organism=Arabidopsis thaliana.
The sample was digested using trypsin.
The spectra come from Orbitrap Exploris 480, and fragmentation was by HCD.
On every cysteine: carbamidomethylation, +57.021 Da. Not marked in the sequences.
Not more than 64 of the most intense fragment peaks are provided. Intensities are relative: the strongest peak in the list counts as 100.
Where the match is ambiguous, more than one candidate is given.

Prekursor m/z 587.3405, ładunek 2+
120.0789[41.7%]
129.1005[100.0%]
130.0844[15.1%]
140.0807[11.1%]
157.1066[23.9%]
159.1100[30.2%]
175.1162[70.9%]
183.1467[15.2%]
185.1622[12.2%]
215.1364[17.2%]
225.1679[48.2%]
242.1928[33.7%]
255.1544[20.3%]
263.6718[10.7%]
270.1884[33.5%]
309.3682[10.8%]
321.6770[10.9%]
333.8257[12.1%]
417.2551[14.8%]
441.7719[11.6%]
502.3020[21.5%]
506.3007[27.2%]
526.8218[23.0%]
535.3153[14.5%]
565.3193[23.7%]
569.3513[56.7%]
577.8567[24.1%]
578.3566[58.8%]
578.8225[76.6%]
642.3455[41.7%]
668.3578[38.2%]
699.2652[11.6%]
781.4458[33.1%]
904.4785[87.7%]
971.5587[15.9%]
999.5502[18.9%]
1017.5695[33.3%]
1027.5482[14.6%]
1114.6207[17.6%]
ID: RIPTAELFAR (0.99)
Molecular formula: C53H88N16O14
Monoisotopic mass: 1172.6666 Da
Matched intensity: 45%
Cleavages seen: 5 of 9
Stretches of unproven order: P3-E6, F8-A9
Fragment ions: 904.4785 -> y8, 578.8225 -> parent-NH3++, 175.1162 -> y1, 120.0789 -> imm. F, 668.3578 -> b6, 242.1928 -> a2, 270.1884 -> b2, 1017.5695 -> y9, 781.4458 -> b7, 506.3007 -> y4, 157.1066 -> y1-H2O, 999.5502 -> b9, 971.5587 -> a9